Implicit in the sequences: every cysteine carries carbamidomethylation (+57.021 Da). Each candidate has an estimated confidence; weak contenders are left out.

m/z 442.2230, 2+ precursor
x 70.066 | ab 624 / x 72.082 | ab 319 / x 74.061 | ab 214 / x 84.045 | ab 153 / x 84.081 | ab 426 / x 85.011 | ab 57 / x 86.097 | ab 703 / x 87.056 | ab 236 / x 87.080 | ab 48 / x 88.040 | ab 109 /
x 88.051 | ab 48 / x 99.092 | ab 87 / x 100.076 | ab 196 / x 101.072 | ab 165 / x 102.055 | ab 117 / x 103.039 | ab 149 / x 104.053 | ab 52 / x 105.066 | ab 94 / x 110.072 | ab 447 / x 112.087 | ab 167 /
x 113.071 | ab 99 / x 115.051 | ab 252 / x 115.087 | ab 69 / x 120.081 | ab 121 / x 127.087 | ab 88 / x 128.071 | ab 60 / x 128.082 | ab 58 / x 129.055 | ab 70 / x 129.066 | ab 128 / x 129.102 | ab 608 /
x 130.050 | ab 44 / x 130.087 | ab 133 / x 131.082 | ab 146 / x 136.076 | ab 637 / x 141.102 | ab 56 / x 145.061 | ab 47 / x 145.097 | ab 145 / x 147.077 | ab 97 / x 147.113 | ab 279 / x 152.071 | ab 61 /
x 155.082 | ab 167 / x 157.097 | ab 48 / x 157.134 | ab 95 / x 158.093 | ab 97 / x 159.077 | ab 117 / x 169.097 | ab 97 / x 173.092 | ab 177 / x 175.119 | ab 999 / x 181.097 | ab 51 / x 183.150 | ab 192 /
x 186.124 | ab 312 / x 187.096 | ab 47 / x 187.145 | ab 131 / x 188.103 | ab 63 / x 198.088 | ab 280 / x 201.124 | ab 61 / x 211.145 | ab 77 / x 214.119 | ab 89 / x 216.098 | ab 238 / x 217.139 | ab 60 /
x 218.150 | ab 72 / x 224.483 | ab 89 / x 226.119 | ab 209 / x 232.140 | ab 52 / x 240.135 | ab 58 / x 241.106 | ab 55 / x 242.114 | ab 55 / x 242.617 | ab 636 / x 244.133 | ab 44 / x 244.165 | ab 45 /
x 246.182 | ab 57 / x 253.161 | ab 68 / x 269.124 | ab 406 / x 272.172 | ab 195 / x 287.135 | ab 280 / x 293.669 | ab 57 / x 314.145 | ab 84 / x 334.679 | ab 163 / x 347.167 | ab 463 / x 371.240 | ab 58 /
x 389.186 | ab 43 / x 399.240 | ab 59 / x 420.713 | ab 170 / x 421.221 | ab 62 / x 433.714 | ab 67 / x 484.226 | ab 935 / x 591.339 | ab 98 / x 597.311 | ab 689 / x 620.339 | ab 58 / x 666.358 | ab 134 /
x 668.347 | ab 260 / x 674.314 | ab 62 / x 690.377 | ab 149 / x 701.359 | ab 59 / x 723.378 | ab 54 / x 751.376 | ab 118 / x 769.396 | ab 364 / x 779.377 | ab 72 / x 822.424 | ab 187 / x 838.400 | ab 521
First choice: [Carbamyl]-ATAIHGDR (85%)
Molecular formula: C35H58N14O13
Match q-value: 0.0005
Observed mass: 882.431 Da
Residues the ladder does not order: G6-D7
Annotated peaks:
- 175.119: y1+
- 347.167: y3+
- 484.226: y4+
- 242.617: y4++
- 597.311: y5+
- 668.347: y6+
- 334.679: y6++
- 769.396: y7+
- 115.051: b1+
- 216.098: b2+
- 287.135: b3+
- 158.093: y1-NH3+
- 198.088: b2-H2O+
- 269.124: b3-H2O+
- 87.056: a1+
- 188.103: a2+
- 433.714: parent-NH3++
- 145.097: TA-CO internal
- 155.082: TA-H2O internal
- 173.092: TA internal
- 74.061: Imm-T
- 86.097: Imm-L/I
- 88.040: Imm-D
- 110.072: Imm-H
- 112.087: Imm-R-NH3

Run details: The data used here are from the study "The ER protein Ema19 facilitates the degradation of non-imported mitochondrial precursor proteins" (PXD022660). The study's record names Chlamydomonas reinhardtii and Saccharomyces cerevisiae. The study asks how the ER membrane protein Ema19 affects the fate of mitochondrial precursor proteins that fail to be imported in yeast. Conditions of this sample: material: cell lysate; medium: full medium with 2% glucose; extract: GFP-Trap co-immunoprecipitation, on-bead tryptic digest. Cleavage enzyme: trypsin. For these measurements the instrument was Q Exactive HF. The peak lists were processed by MaxQuant, which moves fragments of known charge to their 1+ m/z.